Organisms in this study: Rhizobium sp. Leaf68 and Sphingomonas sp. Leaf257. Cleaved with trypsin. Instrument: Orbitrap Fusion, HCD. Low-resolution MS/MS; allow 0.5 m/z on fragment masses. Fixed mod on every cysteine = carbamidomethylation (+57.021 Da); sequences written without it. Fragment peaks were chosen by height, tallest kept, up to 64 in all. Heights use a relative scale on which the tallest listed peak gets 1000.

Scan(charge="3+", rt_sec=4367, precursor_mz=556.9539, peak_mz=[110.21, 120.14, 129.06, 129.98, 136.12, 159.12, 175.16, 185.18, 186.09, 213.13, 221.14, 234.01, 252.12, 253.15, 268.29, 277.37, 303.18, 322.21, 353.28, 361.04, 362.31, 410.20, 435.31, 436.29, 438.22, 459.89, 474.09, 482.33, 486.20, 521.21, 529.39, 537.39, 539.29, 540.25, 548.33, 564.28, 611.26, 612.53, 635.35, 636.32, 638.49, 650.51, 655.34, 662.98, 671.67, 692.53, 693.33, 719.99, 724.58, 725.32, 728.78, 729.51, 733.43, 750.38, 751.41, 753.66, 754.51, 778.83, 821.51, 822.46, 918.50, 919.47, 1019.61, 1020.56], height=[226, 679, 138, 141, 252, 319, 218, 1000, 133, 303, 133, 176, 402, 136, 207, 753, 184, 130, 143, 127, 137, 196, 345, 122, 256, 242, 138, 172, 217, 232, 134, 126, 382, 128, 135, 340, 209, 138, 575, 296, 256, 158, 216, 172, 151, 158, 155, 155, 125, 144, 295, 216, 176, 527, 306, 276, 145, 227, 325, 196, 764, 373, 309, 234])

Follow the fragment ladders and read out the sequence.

The 3+ precursor at m/z 556.9539 corresponds to a neutral mass of 1667.840 Da.

Start at 19.018 (water plus a proton) and follow the y series from the C-terminus:
y1 175.16: +156.14 = R
y2 322.21: +147.05 = F
y3 435.31: +113.10 = L/I
y4 564.28: +128.97 = E
y5 635.35: +71.07 = A
y6 750.38: +115.03 = D
y7 821.51: +71.13 = A
y8 918.50: +96.99 = P
y9 1019.61: +101.11 = T
Taking the last y ion from MH+ leaves 649.24 = an unresolved gap

Combined: {649.24}TPADAELFR. These steps give only the mass of each gap. I and L are not distinguished.

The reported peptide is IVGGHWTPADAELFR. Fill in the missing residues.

649.24 = IVGGHW (calculated 649.334)
Whole peptide: calculated 1667.842 Da, measured 1667.840.

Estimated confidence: 99%
Ions assigned: 110.21 imm. H; 120.14 imm. F; 159.12 imm. W; 175.16 y1; 185.18 a2; 213.13 b2; 322.21 y2; 435.31 y3; 459.89 y8++; 564.28 y4; 635.35 y5; 636.32 y5 iso1; 719.99 y13-H2O++; 728.78 y13++; 733.43 b7-H2O or y6-NH3; 750.38 y6; 821.51 y7; 822.46 y7 iso1; 918.50 y8; 1019.61 y9; 1020.56 y9 iso1